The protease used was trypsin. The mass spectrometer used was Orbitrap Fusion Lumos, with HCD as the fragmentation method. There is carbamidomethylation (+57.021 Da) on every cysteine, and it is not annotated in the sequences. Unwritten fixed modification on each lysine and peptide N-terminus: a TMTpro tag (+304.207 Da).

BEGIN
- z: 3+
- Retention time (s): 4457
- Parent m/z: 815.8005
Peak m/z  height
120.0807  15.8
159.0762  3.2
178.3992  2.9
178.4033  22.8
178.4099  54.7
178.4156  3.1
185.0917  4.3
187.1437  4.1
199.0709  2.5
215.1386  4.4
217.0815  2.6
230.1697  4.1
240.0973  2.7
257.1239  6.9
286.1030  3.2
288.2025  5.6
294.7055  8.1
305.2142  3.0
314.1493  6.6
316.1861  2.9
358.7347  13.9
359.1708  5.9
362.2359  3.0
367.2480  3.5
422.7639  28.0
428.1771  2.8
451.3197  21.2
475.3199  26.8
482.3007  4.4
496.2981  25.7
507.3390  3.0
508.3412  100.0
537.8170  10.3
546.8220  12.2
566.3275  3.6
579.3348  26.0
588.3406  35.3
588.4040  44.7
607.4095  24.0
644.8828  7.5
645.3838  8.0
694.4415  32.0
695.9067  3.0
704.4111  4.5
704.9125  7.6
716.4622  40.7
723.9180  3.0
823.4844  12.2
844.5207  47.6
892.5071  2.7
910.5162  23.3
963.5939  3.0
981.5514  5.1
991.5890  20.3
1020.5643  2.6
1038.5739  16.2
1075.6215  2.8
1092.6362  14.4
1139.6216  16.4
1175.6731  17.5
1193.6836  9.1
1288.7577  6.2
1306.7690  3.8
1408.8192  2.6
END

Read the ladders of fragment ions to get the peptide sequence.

The precursor, m/z 815.8005 with charge state 3+, has neutral mass 2444.380 Da.

y ladder, read from the C-terminal end, beginning with water plus a proton (19.018):
y1 451.3197: +432.3019 = K(+304.21)
y2 508.3412: +57.0215 = G
y3 607.4095: +99.0683 = V
y4 694.4415: +87.0320 = S
y5 823.4844: +129.0429 = E
y6 910.5162: +87.0318 = S
y7 981.5514: +71.0352 = A
y8 1038.5739: +57.0225 = G
y9 1139.6216: +101.0477 = T
Step from the final y ion to the whole peptide (MH+): 1305.77 = a gap (residues unknown)

Take a proton (1.007) as the start and read the b series from the N-terminus:
b1 362.2359: +361.2286 = G with the terminal +304.21
b2 475.3199: +113.0840 = L/I
b3 588.4040: +113.0841 = L/I
b4 716.4622: +128.0582 = Q
b5 844.5207: +128.0585 = Q
b6 991.5890: +147.0683 = F
b7 1092.6362: +101.0472 = T
b8 1193.6836: +101.0474 = T
b9 1306.7690: +113.0854 = L/I

Sequence matched: GLIQQFTTITGASESVGK (theoretical mass 2444.377 Da). Caveat: nothing in these steps tells L from I.

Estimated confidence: confident
Peak labels: 451.3197 -> y1, 508.3412 -> y2, 607.4095 -> y3, 694.4415 -> y4, 823.4844 -> y5, 910.5162 -> y6, 981.5514 -> y7, 1038.5739 -> y8, 1139.6216 -> y9, 362.2359 -> b1, 475.3199 -> b2, 588.4040 -> b3, 716.4622 -> b4, 844.5207 -> b5, 991.5890 -> b6, 1092.6362 -> b7, 1193.6836 -> b8, 1306.7690 -> b9, 892.5071 -> y6-H2O, 1020.5643 -> y8-H2O, 1175.6731 -> b8-H2O, 1288.7577 -> b9-H2O, 963.5939 -> a6, 159.0762 -> TG internal, 187.1437 -> TI-CO internal, 199.0709 -> SE-H2O internal, 215.1386 -> TI internal, 217.0815 -> SE internal, 257.1239 -> QQ internal, 316.1861 -> TTI internal, 120.0807 -> F immonium, 305.2142 -> cleaved tag